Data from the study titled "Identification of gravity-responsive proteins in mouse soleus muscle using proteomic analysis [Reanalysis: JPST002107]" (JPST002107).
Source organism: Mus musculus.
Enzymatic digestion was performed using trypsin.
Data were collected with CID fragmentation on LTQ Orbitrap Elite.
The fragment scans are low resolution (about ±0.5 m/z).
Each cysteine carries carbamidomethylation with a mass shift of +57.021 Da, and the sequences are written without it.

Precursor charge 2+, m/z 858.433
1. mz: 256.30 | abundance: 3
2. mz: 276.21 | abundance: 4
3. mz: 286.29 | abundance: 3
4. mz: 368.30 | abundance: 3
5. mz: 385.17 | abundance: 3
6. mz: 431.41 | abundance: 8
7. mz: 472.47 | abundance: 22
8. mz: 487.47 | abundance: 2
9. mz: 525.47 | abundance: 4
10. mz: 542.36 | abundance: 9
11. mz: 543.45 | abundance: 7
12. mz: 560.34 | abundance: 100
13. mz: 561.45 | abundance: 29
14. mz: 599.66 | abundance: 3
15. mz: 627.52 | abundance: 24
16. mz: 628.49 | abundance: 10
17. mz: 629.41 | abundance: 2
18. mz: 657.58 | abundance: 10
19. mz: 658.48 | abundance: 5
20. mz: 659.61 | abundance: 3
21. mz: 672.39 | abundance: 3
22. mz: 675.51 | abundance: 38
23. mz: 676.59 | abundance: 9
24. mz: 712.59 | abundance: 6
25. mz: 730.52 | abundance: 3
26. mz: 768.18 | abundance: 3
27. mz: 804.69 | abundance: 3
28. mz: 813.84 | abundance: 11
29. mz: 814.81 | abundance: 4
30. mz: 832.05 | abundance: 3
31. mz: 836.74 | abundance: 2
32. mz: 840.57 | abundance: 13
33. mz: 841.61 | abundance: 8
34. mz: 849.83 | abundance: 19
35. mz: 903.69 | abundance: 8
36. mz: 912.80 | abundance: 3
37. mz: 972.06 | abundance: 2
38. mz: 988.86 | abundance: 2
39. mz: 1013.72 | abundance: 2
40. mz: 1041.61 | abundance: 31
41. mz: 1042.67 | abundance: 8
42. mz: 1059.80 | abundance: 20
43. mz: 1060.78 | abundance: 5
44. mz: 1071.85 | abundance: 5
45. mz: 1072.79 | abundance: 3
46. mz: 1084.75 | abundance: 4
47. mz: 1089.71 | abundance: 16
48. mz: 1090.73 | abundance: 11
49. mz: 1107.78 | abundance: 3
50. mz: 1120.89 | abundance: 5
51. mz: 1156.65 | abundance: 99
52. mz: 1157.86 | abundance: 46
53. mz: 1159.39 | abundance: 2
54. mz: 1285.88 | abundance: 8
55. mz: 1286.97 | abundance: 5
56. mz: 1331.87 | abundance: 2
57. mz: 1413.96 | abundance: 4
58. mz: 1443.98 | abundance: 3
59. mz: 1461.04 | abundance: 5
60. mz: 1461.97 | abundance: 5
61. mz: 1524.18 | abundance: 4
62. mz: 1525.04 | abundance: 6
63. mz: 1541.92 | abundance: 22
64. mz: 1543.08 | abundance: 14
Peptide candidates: {"VRELEGEVEN[+0.9840]EQKR": "almost certain, 99%"}
PTMs: deamidation on N10; Monoisotopic mass: 1714.8486 Da; Explained intensity: 73%; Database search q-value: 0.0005; Observed mass: 1714.851 Da; Order not fixed by the main ion series: V1-R2, L4-E5, G6-E7
Interpreted peaks:
| m/z | ion |
|---|---|
| 256.30 | b2 |
| 286.29 | y2-NH3 |
| 368.30 | b3-NH3 |
| 431.41 | y3 |
| 542.36 | y4-H2O |
| 560.34 | y4 |
| 561.45 | y4 iso1 |
| 599.66 | a5 |
| 627.52 | b5 |
| 628.49 | b5 iso1 |
| 657.58 | y5-H2O or y11-H2O^2 |
| 675.51 | y5 |
| 676.59 | y5 iso1 |
| 804.69 | y6 |
| 813.84 | b7 |
| 814.81 | b7 iso1 |
| 849.83 | parent-H2O^2 |
| 903.69 | y7 |
| 912.80 | b8 |
| 1013.72 | a9 |
| 1041.61 | b9 |
| 1042.67 | b9 iso1 |
| 1089.71 | y9 |
| 1090.73 | y9 iso1 |
| 1156.65 | b10 |
| 1285.88 | b11 |
| 1286.97 | b11 iso1 |
| 1331.87 | y11 |
| 1413.96 | b12 |
| 1461.04 | y12 |
| 1461.97 | y12 iso1 |
| 1525.04 | b13-NH3 |
| 1541.92 | b13 |
| 1543.08 | b13 iso1 |